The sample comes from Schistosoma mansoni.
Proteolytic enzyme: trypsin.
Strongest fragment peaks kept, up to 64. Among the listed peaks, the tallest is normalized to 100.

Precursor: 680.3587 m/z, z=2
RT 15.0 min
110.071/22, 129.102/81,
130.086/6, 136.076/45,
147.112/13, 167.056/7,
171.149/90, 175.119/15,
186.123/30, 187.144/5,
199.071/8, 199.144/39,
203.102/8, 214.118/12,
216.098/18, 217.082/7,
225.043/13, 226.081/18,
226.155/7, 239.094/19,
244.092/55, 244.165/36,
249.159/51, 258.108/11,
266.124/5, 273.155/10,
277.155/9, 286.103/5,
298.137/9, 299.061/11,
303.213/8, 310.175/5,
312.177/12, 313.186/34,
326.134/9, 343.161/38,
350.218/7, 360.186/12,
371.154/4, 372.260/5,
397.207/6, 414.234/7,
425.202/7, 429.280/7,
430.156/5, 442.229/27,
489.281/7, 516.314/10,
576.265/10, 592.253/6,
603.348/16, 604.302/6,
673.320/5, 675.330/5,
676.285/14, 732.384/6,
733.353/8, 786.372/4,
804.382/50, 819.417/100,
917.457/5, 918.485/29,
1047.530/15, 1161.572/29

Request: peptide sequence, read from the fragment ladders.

The precursor ion at m/z 680.3587 carries charge 2+, so its neutral mass is 1358.703 Da.

From a start of water plus a proton (19.018), the y ions read from the C-terminal end:
y1 147.112: +128.094 = K
y2 244.165: +97.053 = P
y3 372.260: +128.095 = K
y4 429.280: +57.020 = G
y5 516.314: +87.034 = S
y6 603.348: +87.034 = S
y7 732.384: +129.036 = E
y8 819.417: +87.033 = S
y9 918.485: +99.068 = V
y10 1047.530: +129.045 = E
y11 1161.572: +114.042 = N
Last y -> MH+ (whole peptide): 198.14 = a gap consistent with V + V

b series | from N-terminus | start H+ (1.007):
b2 199.144: +198.137 = a gap consistent with V + V
b3 313.186: +114.042 = N
b4 442.229: +129.043 = E

Together the steps give {198.137}NEVSESSGKPK, with each open stretch written as its mass.

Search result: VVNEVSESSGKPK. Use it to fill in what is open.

- VV: calculated 198.137, observed 198.137
Total: 1358.704 Da calculated, 1358.703 Da from the precursor.

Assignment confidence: confident, 99%
Interpreted peaks:
819.417	y8
171.149	a2
129.102	y1-H2O
199.144	b2
343.161	int(VNE)
244.165	y2
313.186	b3
918.485	y9
1161.572	y11
442.229	b4
603.348	y6
1047.530	y10
147.112	y1
360.186	int(SSGK)
273.155	int(SGK)
516.314	y5
429.280	y4
226.155	y2-H2O
425.202	b4-NH3
414.234	a4
732.384	y7
130.086	y1-NH3
372.260	y3